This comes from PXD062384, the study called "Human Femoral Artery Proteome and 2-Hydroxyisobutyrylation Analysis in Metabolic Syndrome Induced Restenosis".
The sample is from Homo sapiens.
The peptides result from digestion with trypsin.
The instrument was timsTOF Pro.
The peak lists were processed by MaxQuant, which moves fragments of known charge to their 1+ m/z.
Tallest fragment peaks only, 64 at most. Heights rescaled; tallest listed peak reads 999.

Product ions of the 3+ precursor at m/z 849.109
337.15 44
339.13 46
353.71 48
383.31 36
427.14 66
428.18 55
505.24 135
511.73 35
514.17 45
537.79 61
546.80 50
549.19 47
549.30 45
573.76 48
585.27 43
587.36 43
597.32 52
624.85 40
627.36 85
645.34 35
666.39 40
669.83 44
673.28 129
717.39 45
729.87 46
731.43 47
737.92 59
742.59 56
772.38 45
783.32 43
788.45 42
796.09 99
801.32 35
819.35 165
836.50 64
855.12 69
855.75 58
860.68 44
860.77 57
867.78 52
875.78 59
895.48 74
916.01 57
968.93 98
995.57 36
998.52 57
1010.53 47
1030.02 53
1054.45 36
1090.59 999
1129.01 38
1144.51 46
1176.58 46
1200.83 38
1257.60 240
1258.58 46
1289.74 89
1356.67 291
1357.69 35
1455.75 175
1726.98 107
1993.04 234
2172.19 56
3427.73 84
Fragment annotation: 505.24 = y4, 717.39 = y6, 1090.59 = y9, 1726.98 = y15, 819.35 = b9, 1144.51 = b12, 1257.60 = b13, 1356.67 = b14, 1455.75 = b15, 673.28 = b8-H2O
Candidate peptides:
* DATSSSAAQPEVIVVPLYLVNTDR (prob. 90%)
Calculated mass: 2544.3071 Da
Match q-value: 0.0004
Protein match: Sorbin and SH3 domain-containing protein 1 (SORBS1, Q9BX66)
Species: Homo sapiens
Order not fixed by the main ion series: D1-Q9, P10-V12, P16-Y18, L19-V20, N21-R24